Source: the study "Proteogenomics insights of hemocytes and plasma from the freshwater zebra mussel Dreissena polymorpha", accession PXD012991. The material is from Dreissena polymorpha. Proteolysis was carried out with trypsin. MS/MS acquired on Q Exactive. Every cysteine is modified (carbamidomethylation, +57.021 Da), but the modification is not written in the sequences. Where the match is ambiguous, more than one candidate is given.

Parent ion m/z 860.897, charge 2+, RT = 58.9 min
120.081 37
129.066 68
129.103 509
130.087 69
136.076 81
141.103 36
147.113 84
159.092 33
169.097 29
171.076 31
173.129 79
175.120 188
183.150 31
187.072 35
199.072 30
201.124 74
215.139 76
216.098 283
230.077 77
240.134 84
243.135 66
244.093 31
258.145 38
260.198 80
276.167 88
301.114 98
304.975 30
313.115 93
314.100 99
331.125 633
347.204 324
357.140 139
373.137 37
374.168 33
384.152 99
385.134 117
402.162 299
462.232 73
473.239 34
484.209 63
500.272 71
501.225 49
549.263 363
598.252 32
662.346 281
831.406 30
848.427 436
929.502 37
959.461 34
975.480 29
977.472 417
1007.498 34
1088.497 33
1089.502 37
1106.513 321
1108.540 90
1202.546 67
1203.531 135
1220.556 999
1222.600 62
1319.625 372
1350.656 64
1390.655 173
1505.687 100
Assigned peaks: {"159.092": "imm. W", "173.129": "internal-IS-CO", "175.120": "y1", "187.072": "internal-DA", "199.072": "b2-NH3", "201.124": "internal-IS", "216.098": "b2", "230.077": "internal-ND", "244.093": "internal-NE", "276.167": "y2", "301.114": "internal-NDA", "313.115": "b3-H2O", "314.100": "b3-NH3", "331.125": "b3", "347.204": "y3", "373.137": "internal-NEE", "374.168": "a4", "384.152": "b4-H2O", "385.134": "b4-NH3", "402.162": "b4", "462.232": "y4", "484.209": "b5-NH3", "549.263": "y5", "598.252": "b6-NH3", "662.346": "y6", "831.406": "y7-NH3", "848.427": "y7", "959.461": "y8-H2O", "977.472": "y8", "1088.497": "y9-H2O", "1089.502": "y9-H2O iso1", "1106.513": "y9", "1202.546": "y10-H2O", "1203.531": "y10-NH3", "1220.556": "y10", "1319.625": "y11", "1390.655": "y12", "1505.687": "y13"}
Proposed peptide: TNDAVNEEWISDATR
P(correct): 90%
PTMs: none; Molecular formula: C71H109N21O29; Calculated mass: 1719.7700 Da; Precursor neutral mass: 1719.779 Da